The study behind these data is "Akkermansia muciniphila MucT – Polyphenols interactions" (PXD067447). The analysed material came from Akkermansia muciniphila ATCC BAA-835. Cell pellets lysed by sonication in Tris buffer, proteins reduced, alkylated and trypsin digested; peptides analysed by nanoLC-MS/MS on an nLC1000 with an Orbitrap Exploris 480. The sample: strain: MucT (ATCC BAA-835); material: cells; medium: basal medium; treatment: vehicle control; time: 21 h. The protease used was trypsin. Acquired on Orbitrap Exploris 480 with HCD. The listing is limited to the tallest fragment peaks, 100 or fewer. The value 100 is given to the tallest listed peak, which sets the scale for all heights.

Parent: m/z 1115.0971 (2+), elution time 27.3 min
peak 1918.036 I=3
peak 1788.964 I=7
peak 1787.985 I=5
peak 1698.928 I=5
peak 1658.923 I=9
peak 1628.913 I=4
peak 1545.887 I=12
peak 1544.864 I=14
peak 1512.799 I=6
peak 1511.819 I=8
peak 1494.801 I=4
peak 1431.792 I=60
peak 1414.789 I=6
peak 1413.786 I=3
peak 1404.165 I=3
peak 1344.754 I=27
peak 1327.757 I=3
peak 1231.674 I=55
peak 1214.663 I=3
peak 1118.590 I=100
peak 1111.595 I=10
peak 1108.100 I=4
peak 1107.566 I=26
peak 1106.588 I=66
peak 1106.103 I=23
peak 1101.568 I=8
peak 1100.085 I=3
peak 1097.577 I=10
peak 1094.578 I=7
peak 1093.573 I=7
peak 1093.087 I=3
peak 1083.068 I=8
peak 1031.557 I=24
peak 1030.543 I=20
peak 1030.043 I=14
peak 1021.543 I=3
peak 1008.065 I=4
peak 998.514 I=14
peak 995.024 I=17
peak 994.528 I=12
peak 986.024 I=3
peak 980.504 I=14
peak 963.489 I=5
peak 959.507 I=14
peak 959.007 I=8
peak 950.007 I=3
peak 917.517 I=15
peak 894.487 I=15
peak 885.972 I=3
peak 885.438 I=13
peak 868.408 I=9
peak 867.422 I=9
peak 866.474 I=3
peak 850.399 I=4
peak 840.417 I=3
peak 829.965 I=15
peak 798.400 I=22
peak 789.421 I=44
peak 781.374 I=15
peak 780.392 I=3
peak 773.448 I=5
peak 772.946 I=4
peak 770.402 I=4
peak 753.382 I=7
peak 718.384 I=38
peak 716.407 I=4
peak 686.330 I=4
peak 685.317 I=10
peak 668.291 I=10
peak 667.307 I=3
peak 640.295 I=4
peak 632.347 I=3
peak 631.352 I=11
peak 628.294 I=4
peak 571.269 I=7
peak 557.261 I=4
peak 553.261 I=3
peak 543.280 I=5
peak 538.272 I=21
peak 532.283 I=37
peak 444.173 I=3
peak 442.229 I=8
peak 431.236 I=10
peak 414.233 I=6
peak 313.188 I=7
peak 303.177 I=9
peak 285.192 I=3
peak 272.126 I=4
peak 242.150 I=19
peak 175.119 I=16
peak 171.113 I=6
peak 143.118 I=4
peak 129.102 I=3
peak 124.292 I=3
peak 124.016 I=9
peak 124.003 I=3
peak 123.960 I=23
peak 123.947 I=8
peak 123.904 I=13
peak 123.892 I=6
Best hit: GLAAEENLSLISNKASVTQQR - firm, 99%
Elemental formula: C93H161N29O34; Monoisotopic mass: 2228.1761 Da; Explained intensity: 76%; Protein: Uncharacterized protein (Amuc_1230, B2URH0); Protein's organism: Akkermansia muciniphila; Measured neutral mass: 2228.180 Da; Residues whose order the peaks leave open: G1-L2
Fragment annotation: a2 = 143.118; b2 = 171.113; y1 = 175.119; b3 = 242.150; int AAE = 272.126; a4 = 285.192; y2 = 303.177; b4 = 313.188; a5 = 414.233; y3 = 431.236; b5 = 442.229; int AEEN = 444.173; y4 = 532.283; a6 = 543.280; b6-H2O = 553.261; b6 = 571.269; y5 = 631.352; b7-H2O = 667.307; b7-NH3 = 668.291; b7 = 685.317; y13^2+ = 716.407; y6 = 718.384; a8 = 770.402; y14^2+ = 772.946; y14^2+ isotope = 773.448; b8-H2O = 780.392; b8-NH3 = 781.374; y7 = 789.421; b8 = 798.400; y15^2+ = 829.965; b9-H2O = 867.422; b9-NH3 = 868.408; b9 = 885.438; y16-NH3^2+ = 885.972; y16^2+ = 894.487; y8 = 917.517; y17-H2O^2+ = 950.007; y17^2+ = 959.007; y17^2+ isotope = 959.507; b10-H2O = 980.504; y18^2+ = 994.528; y18^2+ isotope = 995.024; b10 = 998.514; y19^2+ = 1030.043; y19^2+ isotope = 1030.543; y9 = 1031.557; b11-NH3 = 1094.578; y10-NH3 = 1101.568; precursor-NH3^2+ = 1106.588; b11 = 1111.595; y10 = 1118.590; y11 = 1231.674; y12 = 1344.754; y13-H2O = 1413.786; y13 = 1431.792; b15 = 1511.819; y14 = 1544.864; y15 = 1658.923